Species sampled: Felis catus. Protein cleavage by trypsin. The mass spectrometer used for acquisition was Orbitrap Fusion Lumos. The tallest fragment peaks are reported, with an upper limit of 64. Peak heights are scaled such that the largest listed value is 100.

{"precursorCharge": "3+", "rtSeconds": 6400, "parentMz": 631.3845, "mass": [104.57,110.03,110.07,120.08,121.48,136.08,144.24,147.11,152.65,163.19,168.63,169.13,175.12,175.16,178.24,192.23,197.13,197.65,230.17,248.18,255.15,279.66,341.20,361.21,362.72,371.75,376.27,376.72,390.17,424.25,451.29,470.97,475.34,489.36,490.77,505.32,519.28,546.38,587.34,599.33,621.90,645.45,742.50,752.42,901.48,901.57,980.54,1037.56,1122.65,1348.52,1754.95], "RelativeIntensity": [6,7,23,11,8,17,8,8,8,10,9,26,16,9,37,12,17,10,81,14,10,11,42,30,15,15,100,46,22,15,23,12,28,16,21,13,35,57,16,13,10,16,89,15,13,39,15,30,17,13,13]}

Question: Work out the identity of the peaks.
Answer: 376.27 is y(1) +K(tmt), 475.34 is y(2) +V, 546.38 is y(3) +A, 645.45 is y(4) +V, 742.50 is y(5) +P, 371.75 is y(5) 2+, 424.25 is b(2) +(tmt)-GH, 341.20 is b(5) 2+ +SLG, 752.42 is b(6) +A, 376.72 is b(6) 2+, 980.54 is b(8) +LD, 490.77 is b(8) 2+, 1037.56 is b(9) +G, 519.28 is b(9) 2+, 505.32 is y(8)-H2O 2+, 169.13 is internal PV-CO, 197.13 is internal PV, 110.07 is H immonium, 230.17 is whole tag

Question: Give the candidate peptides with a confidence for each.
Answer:
1) (tmt)-GHSLGALDGIPVAVK(tmt), probability 99%

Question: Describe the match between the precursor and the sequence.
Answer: The calculated m/z comes out at 631.3838, for an error of +1.1 ppm.

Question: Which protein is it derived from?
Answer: Glutamyl-tRNA(Gln) amidotransferase subunit A, mitochondrial (QRSL1, A0ABI7VV37), residues 62 to 76.